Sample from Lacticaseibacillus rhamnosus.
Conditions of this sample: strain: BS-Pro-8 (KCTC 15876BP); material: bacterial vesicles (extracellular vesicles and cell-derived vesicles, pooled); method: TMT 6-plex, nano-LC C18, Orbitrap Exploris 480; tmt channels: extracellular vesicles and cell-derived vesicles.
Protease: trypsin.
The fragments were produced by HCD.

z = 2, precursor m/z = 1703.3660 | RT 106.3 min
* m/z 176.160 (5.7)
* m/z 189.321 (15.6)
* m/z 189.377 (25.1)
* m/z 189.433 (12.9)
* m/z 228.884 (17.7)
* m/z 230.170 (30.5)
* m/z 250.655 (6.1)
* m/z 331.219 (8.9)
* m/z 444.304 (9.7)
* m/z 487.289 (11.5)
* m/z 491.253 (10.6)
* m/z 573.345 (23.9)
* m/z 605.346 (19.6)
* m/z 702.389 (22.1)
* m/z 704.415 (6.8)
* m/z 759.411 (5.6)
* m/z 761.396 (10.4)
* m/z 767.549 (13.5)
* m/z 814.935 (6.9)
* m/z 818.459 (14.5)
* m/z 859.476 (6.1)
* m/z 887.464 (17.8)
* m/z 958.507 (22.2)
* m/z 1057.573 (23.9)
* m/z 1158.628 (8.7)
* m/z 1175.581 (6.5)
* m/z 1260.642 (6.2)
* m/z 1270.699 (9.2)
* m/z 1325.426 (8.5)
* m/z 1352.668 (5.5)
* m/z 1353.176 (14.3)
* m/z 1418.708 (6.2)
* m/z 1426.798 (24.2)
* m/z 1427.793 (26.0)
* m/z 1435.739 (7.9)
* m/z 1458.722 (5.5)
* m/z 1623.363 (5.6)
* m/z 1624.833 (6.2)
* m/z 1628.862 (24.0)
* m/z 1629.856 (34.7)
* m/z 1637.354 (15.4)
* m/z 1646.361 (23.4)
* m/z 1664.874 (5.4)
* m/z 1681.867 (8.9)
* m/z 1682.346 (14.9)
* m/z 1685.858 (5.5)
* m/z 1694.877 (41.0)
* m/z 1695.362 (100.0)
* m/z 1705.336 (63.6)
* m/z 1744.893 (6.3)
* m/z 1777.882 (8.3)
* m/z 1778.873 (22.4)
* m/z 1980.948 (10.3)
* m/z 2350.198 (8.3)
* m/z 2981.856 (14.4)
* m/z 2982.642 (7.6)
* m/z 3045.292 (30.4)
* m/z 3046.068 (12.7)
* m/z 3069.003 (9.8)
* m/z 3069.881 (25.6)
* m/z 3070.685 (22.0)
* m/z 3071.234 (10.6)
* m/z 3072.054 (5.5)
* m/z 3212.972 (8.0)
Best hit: [+229.1629]-TLEEGQAVTFEVEDSDRGPQAVNVNK[+229.1629]D (0.99)
Modified residues: a TMT 6/10/11-plex tag on the N-terminus and a TMT 6/10/11-plex tag on K26
Explained intensity: 36%
Bond coverage: 15 of 26
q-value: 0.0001
From protein: Cold-shock protein (BWR10_05255, A0A0D6U4B7)
Protein positions: 40-66
Protein's organism: Lacticaseibacillus rhamnosus
Neutral mass: 3404.717 Da
Order not fixed by the main ion series: F10-D14, S15-D16, G18-V22, N25-D27
Identified fragments:
- whole tag, 230.170
- b1, 331.219
- b2, 444.304
- b3, 573.345
- y3, 605.346
- b4, 702.389
- y4, 704.415
- b5, 759.411
- y13^2, 814.935
- y5, 818.459
- a6, 859.476
- b6, 887.464
- b7, 958.507
- b8, 1057.573
- b9, 1158.628
- y10, 1270.699
- y23^2, 1352.668
- y23^2 iso1, 1353.176
- y11, 1426.798
- y11 iso1, 1427.793
- y13, 1628.862
- y13 iso1, 1629.856
- b14, 1777.882